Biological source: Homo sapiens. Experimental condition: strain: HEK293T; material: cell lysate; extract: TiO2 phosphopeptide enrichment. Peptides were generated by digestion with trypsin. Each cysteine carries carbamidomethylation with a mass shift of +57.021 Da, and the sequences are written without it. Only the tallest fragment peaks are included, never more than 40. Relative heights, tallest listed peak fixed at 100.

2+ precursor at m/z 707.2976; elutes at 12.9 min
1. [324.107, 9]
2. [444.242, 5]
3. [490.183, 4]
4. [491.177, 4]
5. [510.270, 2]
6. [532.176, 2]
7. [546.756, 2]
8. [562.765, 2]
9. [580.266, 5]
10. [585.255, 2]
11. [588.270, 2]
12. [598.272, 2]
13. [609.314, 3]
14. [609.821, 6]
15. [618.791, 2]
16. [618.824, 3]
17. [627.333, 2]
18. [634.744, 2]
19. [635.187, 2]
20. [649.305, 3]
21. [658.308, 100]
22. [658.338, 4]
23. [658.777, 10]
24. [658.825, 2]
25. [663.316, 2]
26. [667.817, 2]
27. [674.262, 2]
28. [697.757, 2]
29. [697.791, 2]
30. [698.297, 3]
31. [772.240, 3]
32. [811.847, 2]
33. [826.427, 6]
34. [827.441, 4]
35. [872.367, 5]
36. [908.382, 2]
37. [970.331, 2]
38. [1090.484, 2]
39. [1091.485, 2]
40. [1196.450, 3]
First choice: RS(ph)PS(ph)PSPTPEAK
Assignment confidence: confident
PTMs: phosphorylation on S2 and phosphorylation on S4
Calculated mass: 1412.5738 Da
Bonds covered: 5 of 11
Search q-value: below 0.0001
Fragment ions: b2 324.107 | y4 444.242 | b4-H3PO4 490.183 | y11-H3PO4^2+ 580.266 | b11-H3PO4^2+ 585.255 | precursor-H3PO4^2+ 658.308 | b6-H3PO4 674.262 | precursor-H2O^2+ 698.297 | b6 772.240 | y8 826.427 | b8-H3PO4 872.367 | b8 970.331 | y10 1090.484 | y10 isotope 1091.485 | b10 1196.450